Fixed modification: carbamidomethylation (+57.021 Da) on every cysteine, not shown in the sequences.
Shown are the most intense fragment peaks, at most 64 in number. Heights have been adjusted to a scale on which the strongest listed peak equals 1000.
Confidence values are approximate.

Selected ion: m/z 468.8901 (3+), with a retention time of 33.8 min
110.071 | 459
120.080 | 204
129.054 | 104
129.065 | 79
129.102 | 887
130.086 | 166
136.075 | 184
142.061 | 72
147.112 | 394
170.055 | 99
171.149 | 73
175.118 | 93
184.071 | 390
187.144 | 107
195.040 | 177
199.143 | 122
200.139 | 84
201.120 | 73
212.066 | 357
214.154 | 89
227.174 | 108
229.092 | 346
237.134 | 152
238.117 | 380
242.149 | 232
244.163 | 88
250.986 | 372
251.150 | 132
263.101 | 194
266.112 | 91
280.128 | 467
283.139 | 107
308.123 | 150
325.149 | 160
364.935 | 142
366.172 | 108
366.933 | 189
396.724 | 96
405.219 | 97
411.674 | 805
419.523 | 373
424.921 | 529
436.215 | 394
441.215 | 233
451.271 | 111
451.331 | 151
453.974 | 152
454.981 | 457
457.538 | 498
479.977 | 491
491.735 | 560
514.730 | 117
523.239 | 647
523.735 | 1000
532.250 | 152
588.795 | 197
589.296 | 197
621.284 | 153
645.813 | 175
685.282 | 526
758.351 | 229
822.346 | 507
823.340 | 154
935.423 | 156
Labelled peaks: 110.07 Imm-H, 120.08 Imm-F, 129.10 y(1)-H2O, 130.09 y(1)-NH3, 147.11 y(1), 212.07 b(2)-NH3, 229.09 b(2), 325.15 b(3)-NH3, 411.67 y(6)(2+), 441.22 y(3), 523.24 y(8)-H2O(2+), 523.74 y(8)-NH3(2+), 532.25 y(8)(2+), 588.80 y(9)(2+), 589.30 y(9)(2+) M+1, 621.28 y(5)-CH4SO, 645.81 y(10)(2+), 685.28 y(5), 822.35 y(6), 935.42 y(7)
Best candidate: NNLQIHEDFM(+15.99)K (0.99)
Modifications: oxidation on M10 | Error: -1.3 ppm | Intensity explained: 46% | Protein: Zinc finger protein 227 (ZNF227, Q86WZ6) | Organism: Homo sapiens

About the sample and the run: The origin of the sample is Homo sapiens. Protein digestion was performed with trypsin. Method used for fragmentation: HCD.